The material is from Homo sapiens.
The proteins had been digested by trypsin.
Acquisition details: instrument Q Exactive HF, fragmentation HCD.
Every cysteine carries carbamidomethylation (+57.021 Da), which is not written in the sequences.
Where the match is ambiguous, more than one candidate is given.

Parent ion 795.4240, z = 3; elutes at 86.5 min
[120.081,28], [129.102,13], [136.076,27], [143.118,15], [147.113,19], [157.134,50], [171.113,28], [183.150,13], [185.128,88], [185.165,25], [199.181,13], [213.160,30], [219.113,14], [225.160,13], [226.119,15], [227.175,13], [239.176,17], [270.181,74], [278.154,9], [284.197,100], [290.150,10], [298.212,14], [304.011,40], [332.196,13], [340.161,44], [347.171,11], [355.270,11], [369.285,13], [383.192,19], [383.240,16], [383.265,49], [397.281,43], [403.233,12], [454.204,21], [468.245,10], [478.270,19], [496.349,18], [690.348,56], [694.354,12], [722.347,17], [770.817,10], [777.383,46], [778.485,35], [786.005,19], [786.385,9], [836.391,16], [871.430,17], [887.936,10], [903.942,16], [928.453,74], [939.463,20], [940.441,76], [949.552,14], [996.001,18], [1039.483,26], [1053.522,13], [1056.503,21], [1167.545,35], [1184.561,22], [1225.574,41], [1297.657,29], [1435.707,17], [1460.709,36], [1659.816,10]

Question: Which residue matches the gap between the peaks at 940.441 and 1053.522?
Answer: The gap equals 113.081 and corresponds to leucine or isoleucine (L/I), which has a residue mass of 113.084.

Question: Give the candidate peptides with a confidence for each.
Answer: GLVLINPQNPLGDIYSPDSLMK
Est. probability: 0.99

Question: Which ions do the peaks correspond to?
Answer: 147.113 y1 | 278.154 y2 | 478.270 y4 | 690.348 y6 | 777.383 y7 | 940.441 y8 | 1053.522 y9 | 1225.574 y11 | 1435.707 y13 | 887.936 y16(2+) | 171.113 b2 | 270.181 b3 | 383.265 b4 | 496.349 b5 | 949.552 b9 | 129.102 y1-18 | 1659.816 y15-18 | 143.118 a2 | 355.270 a4 | 340.161 internal NPQ | 383.192 internal PLGD | 454.204 internal NPQN | 136.076 immonium Y